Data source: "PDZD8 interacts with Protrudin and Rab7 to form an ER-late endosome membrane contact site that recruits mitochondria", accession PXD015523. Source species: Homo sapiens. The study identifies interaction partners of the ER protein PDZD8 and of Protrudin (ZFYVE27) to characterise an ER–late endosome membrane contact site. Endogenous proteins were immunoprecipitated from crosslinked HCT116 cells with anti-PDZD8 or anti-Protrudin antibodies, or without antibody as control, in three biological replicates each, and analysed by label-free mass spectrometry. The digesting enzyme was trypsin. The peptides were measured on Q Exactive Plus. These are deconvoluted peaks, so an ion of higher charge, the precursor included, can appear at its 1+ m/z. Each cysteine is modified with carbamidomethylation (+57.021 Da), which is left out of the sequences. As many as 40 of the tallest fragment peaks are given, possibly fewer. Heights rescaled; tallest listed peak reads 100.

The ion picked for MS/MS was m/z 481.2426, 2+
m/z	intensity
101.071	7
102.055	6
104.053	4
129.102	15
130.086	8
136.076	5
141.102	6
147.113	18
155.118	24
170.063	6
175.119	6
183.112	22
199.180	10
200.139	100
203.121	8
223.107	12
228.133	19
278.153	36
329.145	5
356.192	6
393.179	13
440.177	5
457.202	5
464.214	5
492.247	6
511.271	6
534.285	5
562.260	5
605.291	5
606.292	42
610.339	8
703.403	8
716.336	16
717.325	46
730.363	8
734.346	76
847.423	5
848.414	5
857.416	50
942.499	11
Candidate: NLQNVDMK
Match confidence: 99%
Molecular formula: C39H68N12O14S | Calculated monoisotopic mass: 960.4699 Da | Mass error: +0.8 ppm | Bonds covered: 7 of 7 | Protein match: CD44 antigen (CD44, P16070) | Organism: Homo sapiens | Residues whose order the peaks leave open: none
Marked peaks: 147.113 y1 | 278.153 y2 | 393.179 y3 | 492.247 y4 | 606.292 y5 | 734.346 y6 | 847.423 y7 | 228.133 b2 | 356.192 b3 | 129.102 y1-H2O | 130.086 y1-NH3 | 716.336 y6-H2O | 717.325 y6-NH3 | 200.139 a2 | 329.145 internal-NVD | 457.202 internal-QNVD | 101.071 imm(Q) | 104.053 imm(M)